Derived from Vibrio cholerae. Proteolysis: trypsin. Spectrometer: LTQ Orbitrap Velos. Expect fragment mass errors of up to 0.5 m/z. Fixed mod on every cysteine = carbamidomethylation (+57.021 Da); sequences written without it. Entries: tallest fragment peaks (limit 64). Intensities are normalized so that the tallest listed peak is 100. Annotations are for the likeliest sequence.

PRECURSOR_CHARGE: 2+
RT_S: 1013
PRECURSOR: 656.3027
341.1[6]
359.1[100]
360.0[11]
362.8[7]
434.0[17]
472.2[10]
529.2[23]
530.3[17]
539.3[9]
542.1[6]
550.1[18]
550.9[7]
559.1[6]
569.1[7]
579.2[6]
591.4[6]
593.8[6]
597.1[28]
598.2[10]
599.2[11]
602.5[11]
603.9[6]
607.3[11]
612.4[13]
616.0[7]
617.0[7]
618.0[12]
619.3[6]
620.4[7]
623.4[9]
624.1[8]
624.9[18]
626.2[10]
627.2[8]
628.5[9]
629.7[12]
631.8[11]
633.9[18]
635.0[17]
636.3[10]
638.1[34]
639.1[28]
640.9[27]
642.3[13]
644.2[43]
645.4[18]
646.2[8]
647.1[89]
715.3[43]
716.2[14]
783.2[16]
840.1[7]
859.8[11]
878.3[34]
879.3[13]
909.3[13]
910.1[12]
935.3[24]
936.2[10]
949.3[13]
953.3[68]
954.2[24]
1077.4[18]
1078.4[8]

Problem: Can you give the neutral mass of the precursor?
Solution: Applying (m/z − 1.00728) × 2 yields 1310.591 Da.

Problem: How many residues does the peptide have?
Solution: 12 residues long.

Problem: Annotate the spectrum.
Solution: y3-H2O+ (341.1), y3+ (359.1), y3+ M+1 (360.0), b4+ (434.0), y4+ (472.2), y5+ (529.2), y10++ (539.3), a5+ (569.1), b5-H2O+ (579.2), b5+ (597.1), b5+ M+1 (598.2), parent-H2O++ (647.1), y7+ (715.3), y7+ M+1 (716.2), b7+ (783.2), b8+ (840.1), y8+ (878.3), y8+ M+1 (879.3), b9-H2O+ (935.3), b9-H2O+ M+1 (936.2), y9+ (949.3), b9+ (953.3), b9+ M+1 (954.2), y10+ (1077.4), y10+ M+1 (1078.4)

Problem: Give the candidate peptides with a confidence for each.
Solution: SM[Oxidation]QAYGEGLPSR
Estimated confidence: very high, 99%

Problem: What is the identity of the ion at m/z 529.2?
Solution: The peak at m/z 529.2 belongs to y5+, i.e. the last 5 residues (GLPSR), charge 1+.

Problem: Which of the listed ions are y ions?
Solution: y3, y4, y5, y7, y8, y9 and y10.

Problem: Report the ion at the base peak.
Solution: The peak at m/z 359.1 comes from y3+, that is, the last 3 residues (PSR), charge 1+.